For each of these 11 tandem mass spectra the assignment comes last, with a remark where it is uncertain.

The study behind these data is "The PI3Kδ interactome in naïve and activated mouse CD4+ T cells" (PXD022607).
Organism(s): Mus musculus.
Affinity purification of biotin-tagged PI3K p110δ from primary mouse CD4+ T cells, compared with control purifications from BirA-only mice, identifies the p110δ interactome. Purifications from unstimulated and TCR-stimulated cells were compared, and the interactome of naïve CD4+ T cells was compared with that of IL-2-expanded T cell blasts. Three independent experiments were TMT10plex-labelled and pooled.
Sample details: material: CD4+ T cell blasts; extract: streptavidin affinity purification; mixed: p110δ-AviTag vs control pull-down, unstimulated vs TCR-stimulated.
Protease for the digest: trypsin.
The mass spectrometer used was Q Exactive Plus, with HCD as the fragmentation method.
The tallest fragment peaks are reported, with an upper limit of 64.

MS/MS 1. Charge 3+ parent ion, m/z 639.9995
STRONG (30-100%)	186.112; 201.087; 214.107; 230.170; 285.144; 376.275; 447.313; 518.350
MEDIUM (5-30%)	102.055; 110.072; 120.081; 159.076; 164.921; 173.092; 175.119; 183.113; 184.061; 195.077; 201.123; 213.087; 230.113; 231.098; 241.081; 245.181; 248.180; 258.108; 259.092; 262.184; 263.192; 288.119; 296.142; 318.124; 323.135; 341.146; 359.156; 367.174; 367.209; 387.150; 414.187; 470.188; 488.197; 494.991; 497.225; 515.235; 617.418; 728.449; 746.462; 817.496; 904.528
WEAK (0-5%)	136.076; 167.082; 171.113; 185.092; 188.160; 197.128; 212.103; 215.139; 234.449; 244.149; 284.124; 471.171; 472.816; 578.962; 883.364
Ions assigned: -
Possible sequences: not identified

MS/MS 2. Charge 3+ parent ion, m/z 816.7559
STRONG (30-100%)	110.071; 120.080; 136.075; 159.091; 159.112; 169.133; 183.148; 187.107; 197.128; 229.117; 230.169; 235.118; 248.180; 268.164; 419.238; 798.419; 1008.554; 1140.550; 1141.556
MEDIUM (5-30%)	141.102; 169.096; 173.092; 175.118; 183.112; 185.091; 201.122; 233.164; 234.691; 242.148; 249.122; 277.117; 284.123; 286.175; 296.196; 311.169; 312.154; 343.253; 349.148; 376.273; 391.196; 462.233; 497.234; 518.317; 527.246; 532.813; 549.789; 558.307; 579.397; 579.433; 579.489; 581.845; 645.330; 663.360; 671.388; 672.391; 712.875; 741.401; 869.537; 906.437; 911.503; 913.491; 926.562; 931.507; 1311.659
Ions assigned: -
Possible sequences: unidentified

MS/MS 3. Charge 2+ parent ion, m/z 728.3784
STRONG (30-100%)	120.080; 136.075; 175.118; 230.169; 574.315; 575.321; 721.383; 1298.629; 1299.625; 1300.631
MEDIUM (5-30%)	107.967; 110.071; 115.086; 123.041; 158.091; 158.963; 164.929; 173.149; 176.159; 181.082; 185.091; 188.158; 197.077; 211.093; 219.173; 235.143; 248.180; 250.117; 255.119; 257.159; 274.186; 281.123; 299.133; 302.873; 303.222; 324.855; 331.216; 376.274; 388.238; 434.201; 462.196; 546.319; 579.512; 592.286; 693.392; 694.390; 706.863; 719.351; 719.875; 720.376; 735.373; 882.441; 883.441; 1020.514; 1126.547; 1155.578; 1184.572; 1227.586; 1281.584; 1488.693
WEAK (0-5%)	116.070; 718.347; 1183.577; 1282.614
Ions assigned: 175.118 -> y1 | 274.186 -> y2 | 735.373 -> y6 | 882.441 -> y7 | 331.216 -> b1 | 388.238 -> b2 | 574.315 -> b3 | 721.383 -> b4 | 158.091 -> y1-NH3 | 257.159 -> y2-NH3 | 718.347 -> y6-NH3 | 303.222 -> a1 | 546.319 -> a3 | 693.392 -> a4 | 281.123 -> int PSN-H2O | 299.133 -> int PSN | 462.196 -> int PSNY | 120.080 -> immonium F | 136.075 -> immonium Y | 230.169 -> intact tag
Possible sequences:
  [TMT6plex]-TGWFPSNYVR - 0.80

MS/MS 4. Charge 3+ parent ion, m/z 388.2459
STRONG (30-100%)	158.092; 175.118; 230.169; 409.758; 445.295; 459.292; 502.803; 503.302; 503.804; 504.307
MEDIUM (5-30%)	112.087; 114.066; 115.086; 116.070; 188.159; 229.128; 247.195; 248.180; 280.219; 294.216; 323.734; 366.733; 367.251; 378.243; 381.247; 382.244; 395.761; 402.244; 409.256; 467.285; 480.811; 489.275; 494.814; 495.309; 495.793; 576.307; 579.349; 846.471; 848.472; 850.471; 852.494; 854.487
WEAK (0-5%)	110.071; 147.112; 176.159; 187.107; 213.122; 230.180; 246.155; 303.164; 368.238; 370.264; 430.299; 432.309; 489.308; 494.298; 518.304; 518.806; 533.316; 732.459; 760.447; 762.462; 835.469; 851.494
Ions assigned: 175.118 -> y1 | 246.155 -> y2 | 402.244 -> y4 | 489.275 -> y5 | 576.307 -> y6 | 294.216 -> b1++ | 381.247 -> b3++ | 409.758 -> b4++ | 459.292 -> b5++ | 494.814 -> b6++ | 158.092 -> y1-NH3 | 229.128 -> y2-NH3 | 382.244 -> precursor-H2O+++ | 112.087 -> immonium R-NH3 | 230.169 -> intact tag
Possible sequences:
  [TMT6plex]-K[TMT6plex]SSGVAR - 0.90
Elemental formula: C44[13C]8H93N13[15N]2O14
Matched intensity: 37%
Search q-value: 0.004

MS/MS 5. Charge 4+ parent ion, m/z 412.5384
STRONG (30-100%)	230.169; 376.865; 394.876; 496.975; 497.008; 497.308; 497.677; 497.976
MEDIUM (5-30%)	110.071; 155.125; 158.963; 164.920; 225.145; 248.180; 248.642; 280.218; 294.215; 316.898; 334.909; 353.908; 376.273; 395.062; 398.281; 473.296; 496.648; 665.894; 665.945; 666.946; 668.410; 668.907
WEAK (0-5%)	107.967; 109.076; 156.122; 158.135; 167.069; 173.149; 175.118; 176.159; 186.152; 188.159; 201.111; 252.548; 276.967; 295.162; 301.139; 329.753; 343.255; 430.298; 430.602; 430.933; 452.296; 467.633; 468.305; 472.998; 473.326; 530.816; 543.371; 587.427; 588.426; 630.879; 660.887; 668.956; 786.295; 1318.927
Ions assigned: -
Possible sequences: none found

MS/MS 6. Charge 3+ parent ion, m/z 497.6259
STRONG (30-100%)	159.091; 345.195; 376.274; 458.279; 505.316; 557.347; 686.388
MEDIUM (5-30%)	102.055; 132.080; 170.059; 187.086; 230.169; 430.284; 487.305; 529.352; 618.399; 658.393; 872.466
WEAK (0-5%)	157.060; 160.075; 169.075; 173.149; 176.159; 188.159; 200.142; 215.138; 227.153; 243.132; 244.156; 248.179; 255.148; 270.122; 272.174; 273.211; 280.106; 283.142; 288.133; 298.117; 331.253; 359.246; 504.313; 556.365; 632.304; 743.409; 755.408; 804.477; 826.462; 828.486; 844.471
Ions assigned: -
Possible sequences: unassigned

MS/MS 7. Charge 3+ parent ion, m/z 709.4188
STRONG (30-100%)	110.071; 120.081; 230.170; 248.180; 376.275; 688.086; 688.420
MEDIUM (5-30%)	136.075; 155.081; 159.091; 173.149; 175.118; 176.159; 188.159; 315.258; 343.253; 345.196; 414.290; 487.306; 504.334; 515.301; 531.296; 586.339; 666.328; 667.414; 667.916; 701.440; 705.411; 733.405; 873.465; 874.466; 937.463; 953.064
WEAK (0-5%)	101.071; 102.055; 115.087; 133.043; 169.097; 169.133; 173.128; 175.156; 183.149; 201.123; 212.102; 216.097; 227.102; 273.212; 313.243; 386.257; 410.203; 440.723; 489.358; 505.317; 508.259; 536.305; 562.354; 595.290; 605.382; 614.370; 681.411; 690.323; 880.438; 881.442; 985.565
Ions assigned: -
Possible sequences: unassigned

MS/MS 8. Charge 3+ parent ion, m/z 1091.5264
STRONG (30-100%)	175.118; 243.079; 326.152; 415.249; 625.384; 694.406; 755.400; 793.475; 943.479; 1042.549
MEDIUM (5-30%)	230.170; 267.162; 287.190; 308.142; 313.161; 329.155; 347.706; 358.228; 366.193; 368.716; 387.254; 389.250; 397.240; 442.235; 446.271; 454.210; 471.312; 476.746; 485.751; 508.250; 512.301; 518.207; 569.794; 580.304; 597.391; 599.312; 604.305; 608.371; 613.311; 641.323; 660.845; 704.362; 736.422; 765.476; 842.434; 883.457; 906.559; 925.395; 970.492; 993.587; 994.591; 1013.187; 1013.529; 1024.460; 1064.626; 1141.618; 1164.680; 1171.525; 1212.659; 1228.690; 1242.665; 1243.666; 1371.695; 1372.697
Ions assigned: 175.118 -> y1 | 508.250 -> y4 | 925.395 -> y8 | 1024.460 -> y9 | 1171.525 -> y10 | 358.228 -> b1 | 471.312 -> b2 | 608.371 -> b3 | 736.422 -> b4 | 368.716 -> b4++ | 883.457 -> b5 | 442.235 -> b5++ | 970.492 -> b6 | 485.751 -> b6++ | 569.794 -> b8++ | 613.311 -> b9++ | 476.746 -> b6-H2O++ | 604.305 -> b9-H2O++ | 660.845 -> b10-H2O++ | 704.362 -> b11-H2O++ | 230.170 -> intact tag
Possible sequences:
  [TMT6plex]-QLHQM[Oxidation]SPASLSAGTSSSSVFVSQSDAFDR - 0.90
Elemental formula: C135[13C]4H219N38[15N]O50S
Matched intensity: 21%
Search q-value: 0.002

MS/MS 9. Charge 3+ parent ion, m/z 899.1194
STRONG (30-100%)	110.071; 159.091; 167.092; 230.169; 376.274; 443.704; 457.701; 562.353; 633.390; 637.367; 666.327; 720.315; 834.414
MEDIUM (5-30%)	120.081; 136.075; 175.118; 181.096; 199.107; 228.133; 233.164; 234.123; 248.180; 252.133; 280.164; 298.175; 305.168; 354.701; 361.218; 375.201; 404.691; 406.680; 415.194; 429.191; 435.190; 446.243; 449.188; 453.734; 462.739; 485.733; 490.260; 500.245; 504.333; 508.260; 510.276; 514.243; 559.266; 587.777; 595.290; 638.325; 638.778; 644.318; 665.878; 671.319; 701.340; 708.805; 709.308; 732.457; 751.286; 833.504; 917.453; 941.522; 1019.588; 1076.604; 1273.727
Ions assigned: -
Possible sequences: no confident match

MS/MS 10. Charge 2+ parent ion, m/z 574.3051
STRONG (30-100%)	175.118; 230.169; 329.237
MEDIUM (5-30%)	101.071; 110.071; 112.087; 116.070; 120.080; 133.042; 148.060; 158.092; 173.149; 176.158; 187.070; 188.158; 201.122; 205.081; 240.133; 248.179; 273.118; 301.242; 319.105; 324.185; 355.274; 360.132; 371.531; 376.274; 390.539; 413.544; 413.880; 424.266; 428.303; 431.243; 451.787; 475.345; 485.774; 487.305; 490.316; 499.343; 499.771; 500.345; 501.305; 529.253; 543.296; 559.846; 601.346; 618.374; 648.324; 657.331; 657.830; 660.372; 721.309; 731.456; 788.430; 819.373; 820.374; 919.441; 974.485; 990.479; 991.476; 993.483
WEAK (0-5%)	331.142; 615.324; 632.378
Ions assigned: 175.118 -> y1 | 819.373 -> y7 | 329.237 -> b1 | 428.303 -> b2 | 499.343 -> b3 | 158.092 -> y1-NH3 | 273.118 -> y2-NH3 | 301.242 -> a1 | 331.142 -> int VAC[Carbamidomethyl] | 360.132 -> int AC[Carbamidomethyl]Q | 101.071 -> immonium Q | 112.087 -> immonium R-NH3 | 133.042 -> immonium C(cam) | 230.169 -> intact tag
Possible sequences:
  [TMT6plex]-VVAC[Carbamidomethyl]QADR - 0.40

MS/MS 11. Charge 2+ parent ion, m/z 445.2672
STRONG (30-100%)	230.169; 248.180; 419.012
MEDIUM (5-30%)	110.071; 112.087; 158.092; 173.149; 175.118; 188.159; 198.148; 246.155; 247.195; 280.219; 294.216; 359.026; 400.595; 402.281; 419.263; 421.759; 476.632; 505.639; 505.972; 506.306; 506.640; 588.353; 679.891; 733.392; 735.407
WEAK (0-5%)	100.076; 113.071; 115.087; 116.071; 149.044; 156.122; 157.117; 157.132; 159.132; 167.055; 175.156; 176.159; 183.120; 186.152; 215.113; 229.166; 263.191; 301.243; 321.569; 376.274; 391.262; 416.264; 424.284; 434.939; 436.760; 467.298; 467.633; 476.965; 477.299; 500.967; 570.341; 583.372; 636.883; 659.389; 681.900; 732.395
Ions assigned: -
Possible sequences: no peptide assigned